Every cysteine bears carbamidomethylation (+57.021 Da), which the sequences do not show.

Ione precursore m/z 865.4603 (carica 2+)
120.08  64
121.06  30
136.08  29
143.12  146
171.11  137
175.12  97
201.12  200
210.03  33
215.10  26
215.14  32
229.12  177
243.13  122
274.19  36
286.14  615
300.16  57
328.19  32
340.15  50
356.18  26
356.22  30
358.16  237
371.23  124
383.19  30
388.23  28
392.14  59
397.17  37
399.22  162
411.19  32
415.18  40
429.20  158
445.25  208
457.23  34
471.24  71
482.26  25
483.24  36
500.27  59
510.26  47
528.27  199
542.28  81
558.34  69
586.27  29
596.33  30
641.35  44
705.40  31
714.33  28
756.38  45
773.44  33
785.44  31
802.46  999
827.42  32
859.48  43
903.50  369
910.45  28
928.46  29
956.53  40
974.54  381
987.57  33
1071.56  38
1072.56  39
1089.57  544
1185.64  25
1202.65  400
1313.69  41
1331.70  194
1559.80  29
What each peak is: 175.12 is y1 +R | 274.19 is y2 +V | 388.23 is y3 +N | 445.25 is y4 +G | 558.34 is y5 +L | 705.40 is y6 +F | 802.46 is y7 +P | 903.50 is y8 +T | 974.54 is y9 +A | 1089.57 is y10 +D | 1202.65 is y11 +L | 1331.70 is y12 +E | 1559.80 is y14 +DL | 171.11 is b2 +AV | 286.14 is b3 +D | 399.22 is b4 +L | 528.27 is b5 +E | 641.35 is b6 +L | 756.38 is b7 +D | 827.42 is b8 +A | 928.46 is b9 +T | 785.44 is y7-17 | 956.53 is y9-18 | 1071.56 is y10-18 | 1313.69 is y12-18 | 510.26 is b5-18 | 910.45 is b9-18 | 143.12 is a2 | 371.23 is a4 | 500.27 is a5 | 201.12 is int(DL-28) | 215.10 is int(VD) | 215.14 is int(LE-28) | 229.12 is int(DL) | 243.13 is int(LE) | 300.16 is int(LDA) | 328.19 is int(VDL) | 340.15 is int(DLE-18) | 356.22 is int(LEL) | 358.16 is int(DLE) | 429.20 is int(ELDA) | 457.23 is int(VDLE) | 471.24 is int(DLEL) | 120.08 is immonium F | 1072.56 is y10-18 M+1
Plausible peptides:
1. AVDLELDATPFLGNVR, near certain
Modified residues: none
Calculated monoisotopic mass: 1728.9046 Da
Error: +0.8 ppm
Share of listed intensity explained: 91%
Backbone bonds with an ion: 14 of 15
Neutral mass: 1728.906 Da

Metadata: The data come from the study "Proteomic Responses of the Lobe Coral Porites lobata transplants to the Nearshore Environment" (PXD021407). The biological material was derived from Porites lobata. Reciprocal transplant experiment with lobe coral colonies from a polluted nearshore site and a less polluted offshore site, testing whether the populations are locally adapted. Fragments of three colonies per population were back- or cross-transplanted for 30 days (4 origin-by-site treatments) and the coral host proteome was compared. Experimental condition: material: coral fragment; extract: host S9 post-mitochondrial protein fraction, tryptic digest. Enzyme used for proteolysis: trypsin. Instrument: Q Exactive; fragmentation: HCD.